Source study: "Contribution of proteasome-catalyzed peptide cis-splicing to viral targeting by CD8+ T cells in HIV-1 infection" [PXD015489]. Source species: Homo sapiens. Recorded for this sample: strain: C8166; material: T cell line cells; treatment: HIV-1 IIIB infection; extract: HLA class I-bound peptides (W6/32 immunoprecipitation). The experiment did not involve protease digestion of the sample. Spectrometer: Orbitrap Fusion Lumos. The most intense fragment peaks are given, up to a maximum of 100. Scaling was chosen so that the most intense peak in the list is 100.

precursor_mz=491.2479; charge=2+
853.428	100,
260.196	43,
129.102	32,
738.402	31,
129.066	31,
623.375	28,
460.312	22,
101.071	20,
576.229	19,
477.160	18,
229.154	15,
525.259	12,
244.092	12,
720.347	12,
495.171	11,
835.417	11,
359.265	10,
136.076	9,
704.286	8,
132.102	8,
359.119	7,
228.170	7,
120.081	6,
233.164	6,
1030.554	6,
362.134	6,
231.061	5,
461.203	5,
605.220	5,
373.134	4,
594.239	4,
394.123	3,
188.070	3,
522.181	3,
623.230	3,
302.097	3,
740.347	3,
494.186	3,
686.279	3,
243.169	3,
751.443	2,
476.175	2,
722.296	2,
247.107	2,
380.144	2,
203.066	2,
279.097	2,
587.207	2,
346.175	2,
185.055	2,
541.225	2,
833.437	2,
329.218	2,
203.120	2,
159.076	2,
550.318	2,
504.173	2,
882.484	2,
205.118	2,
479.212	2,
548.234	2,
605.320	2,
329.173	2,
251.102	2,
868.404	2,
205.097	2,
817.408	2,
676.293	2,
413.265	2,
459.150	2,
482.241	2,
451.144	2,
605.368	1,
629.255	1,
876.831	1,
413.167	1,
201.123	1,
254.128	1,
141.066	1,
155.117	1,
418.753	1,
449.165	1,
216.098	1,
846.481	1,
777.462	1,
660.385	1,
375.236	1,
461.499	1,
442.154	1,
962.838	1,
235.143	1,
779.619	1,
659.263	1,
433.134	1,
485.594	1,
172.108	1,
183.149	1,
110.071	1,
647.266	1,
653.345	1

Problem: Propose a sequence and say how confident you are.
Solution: GADDYTVKL
Chance of being right: 99%
Next best: -

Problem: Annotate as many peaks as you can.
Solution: 132.102 is y1, 260.196 is y2, 359.265 is y3, 460.312 is y4, 623.375 is y5, 738.402 is y6, 853.428 is y7, 129.066 is b2, 244.092 is b3, 359.119 is b4, 522.181 is b5, 623.230 is b6, 722.296 is b7, 243.169 is y2-NH3, 605.368 is y5-H2O, 835.417 is y7-H2O, 504.173 is b5-H2O, 605.220 is b6-H2O, 704.286 is b7-H2O, 101.071 is a2, 216.098 is a3, 494.186 is a5, 482.241 is p-H2O²⁺, 201.123 is TV internal, 203.066 is DD-CO internal, 228.170 is VK internal, 231.061 is DD internal, 251.102 is DY-CO internal, 279.097 is DY internal, 302.097 is ADD internal, 329.218 is TVK internal, 362.134 is DYT-H2O internal, 380.144 is DYT internal, 394.123 is DDY internal, 479.212 is DYTV internal, 495.171 is DDYT internal, 136.076 is immonium Y

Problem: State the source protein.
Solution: U3 small nucleolar RNA-associated protein 15 homolog (UTP15, Q8TED0), residues 140 to 148.

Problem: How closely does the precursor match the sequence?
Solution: The calculated m/z comes out at 491.2480, for an error of -0.2 ppm.